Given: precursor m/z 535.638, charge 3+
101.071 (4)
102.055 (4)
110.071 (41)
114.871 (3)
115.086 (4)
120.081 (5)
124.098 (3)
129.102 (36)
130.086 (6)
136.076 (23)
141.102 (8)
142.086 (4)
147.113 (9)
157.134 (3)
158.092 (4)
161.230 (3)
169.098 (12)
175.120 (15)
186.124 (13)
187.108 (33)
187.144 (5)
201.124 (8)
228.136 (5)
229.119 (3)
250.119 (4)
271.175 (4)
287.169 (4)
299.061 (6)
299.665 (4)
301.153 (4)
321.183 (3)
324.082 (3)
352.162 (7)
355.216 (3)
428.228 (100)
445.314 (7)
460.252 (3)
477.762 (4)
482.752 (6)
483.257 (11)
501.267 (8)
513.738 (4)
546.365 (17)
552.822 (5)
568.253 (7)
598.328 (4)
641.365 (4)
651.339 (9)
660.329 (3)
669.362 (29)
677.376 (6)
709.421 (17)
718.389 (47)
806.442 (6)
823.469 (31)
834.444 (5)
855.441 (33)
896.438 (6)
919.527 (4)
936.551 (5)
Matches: {"GKDLSPAINYTK(cam)LK": "leaning, 75%", "something unlisted": "doubtful, 25%"}
Fragment matches:
  147.113 y1
  445.314 y3
  546.365 y4
  709.421 y5
  355.216 y5^2
  823.469 y6
  936.551 y7
  552.822 y9^2
  186.124 b2
  301.153 b3
  501.267 b5
  598.328 b6
  299.665 b6^2
  669.362 b7
  129.102 y1-H2O
  130.086 y1-NH3
  806.442 y6-NH3
  919.527 y7-NH3
  169.098 b2-NH3
  483.257 b5-H2O
  651.339 b7-H2O
  641.365 a7
  136.076 Imm-Y

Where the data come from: In terms of species, the sample is from Saccharomyces cerevisiae. Experimental condition: material: mitochondria. The sample was digested using trypsin. The instrument was Orbitrap Exploris 480.